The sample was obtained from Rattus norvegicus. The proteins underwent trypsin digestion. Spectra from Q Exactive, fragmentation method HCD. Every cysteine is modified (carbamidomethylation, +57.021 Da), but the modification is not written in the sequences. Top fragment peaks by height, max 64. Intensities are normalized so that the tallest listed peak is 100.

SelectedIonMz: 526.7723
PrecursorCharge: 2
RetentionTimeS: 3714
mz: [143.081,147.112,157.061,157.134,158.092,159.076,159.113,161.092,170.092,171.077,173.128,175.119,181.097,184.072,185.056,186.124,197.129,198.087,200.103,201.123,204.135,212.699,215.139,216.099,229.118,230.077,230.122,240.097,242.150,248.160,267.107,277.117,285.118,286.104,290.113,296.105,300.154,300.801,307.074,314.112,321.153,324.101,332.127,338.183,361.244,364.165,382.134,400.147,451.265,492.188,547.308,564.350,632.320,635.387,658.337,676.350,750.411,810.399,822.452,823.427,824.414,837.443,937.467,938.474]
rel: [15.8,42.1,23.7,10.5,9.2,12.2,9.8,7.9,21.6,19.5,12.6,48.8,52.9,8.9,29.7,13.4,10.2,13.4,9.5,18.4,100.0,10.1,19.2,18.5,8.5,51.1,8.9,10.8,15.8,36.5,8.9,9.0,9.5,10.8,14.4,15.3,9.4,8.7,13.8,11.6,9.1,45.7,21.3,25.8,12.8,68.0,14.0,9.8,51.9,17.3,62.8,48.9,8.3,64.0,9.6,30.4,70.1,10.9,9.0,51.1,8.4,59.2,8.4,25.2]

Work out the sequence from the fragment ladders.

Given a precursor m/z of 526.7723 and a charge of 2+, the neutral mass equals 1051.530 Da.

The y ions, taken from the C-terminus, build up from water plus a proton (19.018):
y1 175.119: +156.101 = R
y2 338.183: +163.064 = Y
y3 451.265: +113.082 = L/I
y4 564.350: +113.085 = L/I
y5 635.387: +71.037 = A
y6 750.411: +115.024 = D
y7 837.443: +87.032 = S
Taking the last y ion from MH+ leaves 215.09 = a gap that may be N + T, or Q + S (this step gives no order)

Putting the steps together: [gap 215.09]SDALLYR. This is not a full sequence. L = Leu or Ile.

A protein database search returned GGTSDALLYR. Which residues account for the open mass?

GGT weighs 215.091, for the gap of 215.09.
Total: 1051.530 Da calculated, 1051.530 Da from the precursor.

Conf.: 99%
Matched peaks:
175.119	y1
338.183	y2
451.265	y3
564.350	y4
635.387	y5
750.411	y6
837.443	y7
216.099	b3
158.092	y1-NH3
321.153	y2-NH3
198.087	b3-H2O
285.118	b4-H2O
400.147	b5-H2O
300.154	internal DAL